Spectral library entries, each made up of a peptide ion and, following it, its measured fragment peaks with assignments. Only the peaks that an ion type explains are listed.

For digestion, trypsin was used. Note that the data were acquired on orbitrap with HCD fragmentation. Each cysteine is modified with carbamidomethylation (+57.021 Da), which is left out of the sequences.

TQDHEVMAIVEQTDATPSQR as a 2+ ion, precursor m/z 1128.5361
175.118 [19%] "y1"
482.201 [33%] "b4"
487.262 [75%] "y4"
583.248 [28%] "a5"
611.243 [94%] "b5"
659.345 [50%] "y6"
710.306 [98%] "b6"
841.354 [28%] "b7"
875.438 [24%] "y8"
912.391 [66%] "b8"
1003.475 [28%] "y9"
1025.471 [61%] "b9"
1119.522 [48%] "p-H2O 2+"
1132.522 [55%] "y10"
1231.596 [100%] "y11"
1344.665 [47%] "y12"
1415.725 [65%] "y13"
1546.754 [77%] "y14"
1645.808 [34%] "y15"
1646.802 [41%] "y15 isotope"
1774.862 [20%] "y16"
Certainty: very high, 99%

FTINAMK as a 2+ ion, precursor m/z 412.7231
120.081 [100%] "imm(F)"
129.102 [26%] "y1-H2O"
147.113 [16%] "y1"
221.129 [27%] "a2"
249.123 [10%] "b2"
278.154 [8%] "y2"
349.190 [8%] "y3"
400.219 [8%] "int(TINA)"
463.235 [12%] "y4"
576.318 [23%] "y5"
677.365 [31%] "y6"
Certainty: high, 90%

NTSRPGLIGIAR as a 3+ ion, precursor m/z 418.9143
112.087 [10%] "imm(R-NH3)"
158.093 [6%] "y1-NH3"
175.119 [41%] "y1"
188.103 [17%] "a2"
229.129 [17%] "y2-NH3"
246.157 [17%] "y2"
359.241 [4%] "y3"
398.758 [5%] "y8 2+"
399.233 [4%] "y4-NH3"
416.262 [100%] "y4"
520.323 [48%] "y10 2+"
529.342 [21%] "y5"
570.846 [18%] "y11 2+"
698.391 [5%] "a7"
726.388 [12%] "b7"
796.504 [20%] "y8"
Certainty: very high, 99%

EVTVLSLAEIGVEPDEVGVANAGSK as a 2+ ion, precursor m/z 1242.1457
129.102 [3%] "y1-H2O"
201.124 [7%] "a2"
229.118 [4%] "b2"
291.167 [8%] "y3"
312.154 [8%] "b3-H2O"
330.166 [7%] "b3"
362.204 [7%] "y4"
411.224 [21%] "b4-H2O"
429.234 [13%] "b4"
459.227 [5%] "y5-NH3"
476.248 [13%] "y5"
524.312 [9%] "b5-H2O"
547.282 [27%] "y6"
611.340 [18%] "b6-H2O"
629.350 [8%] "b6"
646.349 [4%] "y7"
686.337 [4%] "y14 2+"
703.371 [32%] "y8"
724.420 [22%] "b7-H2O"
742.425 [10%] "b7"
795.464 [16%] "b8-H2O"
802.432 [21%] "y9"
813.472 [20%] "b8"
924.502 [20%] "b9-H2O"
931.478 [12%] "y10"
942.516 [25%] "b9"
1037.593 [6%] "b10-H2O"
1046.498 [3%] "y11"
1055.601 [7%] "b10"
1094.615 [4%] "b11-H2O"
1112.611 [6%] "b11"
1125.543 [5%] "y12-H2O"
1126.525 [7%] "y12-NH3"
1143.562 [79%] "y12"
1254.603 [12%] "y13-H2O"
1255.590 [5%] "y13-NH3"
1272.604 [54%] "y13"
1371.672 [22%] "y14"
1410.685 [6%] "y15-H2O"
1411.661 [5%] "y15-NH3"
1428.698 [100%] "y15"
1541.778 [34%] "y16"
1652.819 [6%] "y17-H2O"
1670.831 [20%] "y17"
1741.872 [28%] "y18"
1854.951 [8%] "y19"
1941.978 [11%] "y20"
Certainty: very high, 99%